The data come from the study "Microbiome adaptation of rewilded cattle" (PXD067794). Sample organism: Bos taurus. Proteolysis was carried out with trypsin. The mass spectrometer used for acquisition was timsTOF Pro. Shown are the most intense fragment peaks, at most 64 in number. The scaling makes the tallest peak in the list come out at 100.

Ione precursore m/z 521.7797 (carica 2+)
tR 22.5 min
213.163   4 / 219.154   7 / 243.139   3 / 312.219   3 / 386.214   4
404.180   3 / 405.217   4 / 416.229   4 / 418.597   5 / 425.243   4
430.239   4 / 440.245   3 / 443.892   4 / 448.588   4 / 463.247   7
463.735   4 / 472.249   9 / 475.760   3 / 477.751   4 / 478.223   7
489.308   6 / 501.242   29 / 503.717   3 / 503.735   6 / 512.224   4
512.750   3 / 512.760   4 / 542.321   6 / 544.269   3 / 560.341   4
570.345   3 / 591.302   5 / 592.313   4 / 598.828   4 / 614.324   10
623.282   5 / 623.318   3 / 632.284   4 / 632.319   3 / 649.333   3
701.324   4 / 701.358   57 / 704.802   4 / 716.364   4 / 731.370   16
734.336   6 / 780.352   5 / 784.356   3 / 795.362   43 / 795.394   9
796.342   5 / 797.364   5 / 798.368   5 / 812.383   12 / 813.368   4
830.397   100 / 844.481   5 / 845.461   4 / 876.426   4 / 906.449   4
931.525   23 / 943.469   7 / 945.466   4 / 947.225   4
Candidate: VLESLDRPN
ID confidence: 0.99
Runners-up: none in contention
Mods: none | Elemental formula: C44H75N13O16 | Precursor mass error: -0.6 ppm | Intensity explained: 47% | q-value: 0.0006 | Protein: BRI3 binding protein (BRI3BP, F6QPX6) | Position in protein: 260-268 | Peptide ends: one end was not made by the enzyme
Peak assignments: b2 213.163, y3 386.214, y8-H2O^2 463.247, y8-NH3^2 463.735, y8^2 472.249, y4 501.242, b5 542.321, y5 614.324, y6 701.358, y7-H2O 812.383, y7-NH3 813.368, y7 830.397, y8 943.469